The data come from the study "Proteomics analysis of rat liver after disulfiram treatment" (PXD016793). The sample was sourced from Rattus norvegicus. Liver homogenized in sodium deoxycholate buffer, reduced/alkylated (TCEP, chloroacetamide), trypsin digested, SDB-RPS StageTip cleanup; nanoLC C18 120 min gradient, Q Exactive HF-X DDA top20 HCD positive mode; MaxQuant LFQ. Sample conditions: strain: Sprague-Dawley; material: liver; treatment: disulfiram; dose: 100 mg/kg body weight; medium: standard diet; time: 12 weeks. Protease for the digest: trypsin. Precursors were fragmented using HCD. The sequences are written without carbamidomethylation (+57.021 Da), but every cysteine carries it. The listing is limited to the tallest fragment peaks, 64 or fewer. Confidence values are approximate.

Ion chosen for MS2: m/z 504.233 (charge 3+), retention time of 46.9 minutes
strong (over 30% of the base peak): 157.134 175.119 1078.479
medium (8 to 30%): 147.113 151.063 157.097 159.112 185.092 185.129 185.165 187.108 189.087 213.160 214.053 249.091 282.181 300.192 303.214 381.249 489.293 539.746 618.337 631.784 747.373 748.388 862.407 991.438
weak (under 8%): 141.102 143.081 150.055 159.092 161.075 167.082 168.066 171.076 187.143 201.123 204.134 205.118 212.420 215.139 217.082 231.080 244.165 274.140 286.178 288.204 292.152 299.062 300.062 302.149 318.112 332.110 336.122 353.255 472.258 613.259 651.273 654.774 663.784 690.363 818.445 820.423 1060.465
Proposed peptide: AITM(+15.99)SEDEEWKR
Estimated probability: 0.99
Modified residues: oxidation on M4
Molecular formula: C63H99N17O24S
Explained intensity: 57%
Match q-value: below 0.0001
Source protein: Cytochrome P450 3A18 (Cyp3a18, Q64581)
Measured neutral mass: 1509.677 Da
Stretches of unproven order: A1-I2
Fragment matches:
mz,ion
175.119,y_1 +R
303.214,y_2 +K
489.293,y_3 +W
618.337,y_4 +E
747.373,y_5 +E
862.407,y_6 +D
991.438,y_7 +E
1078.479,y_8 +S
539.746,y_8²⁺
613.259,y_9²⁺ +M(+15.99)
663.784,y_10²⁺ +T
185.129,b_2 +AI
286.178,b_3 +T
1060.465,y_8-H2O
631.784,y_10-CH4SO²⁺
654.774,y_10-H2O²⁺
157.134,a_2
187.143,internal IT-CO
189.087,internal SE-CO
215.139,internal IT
217.082,internal SE
231.080,internal TM(+15.99)-H2O
249.091,internal TM(+15.99)
318.112,internal TM(+15.99)S-H2O
332.110,internal SED
336.122,internal TM(+15.99)S
159.092,immonium W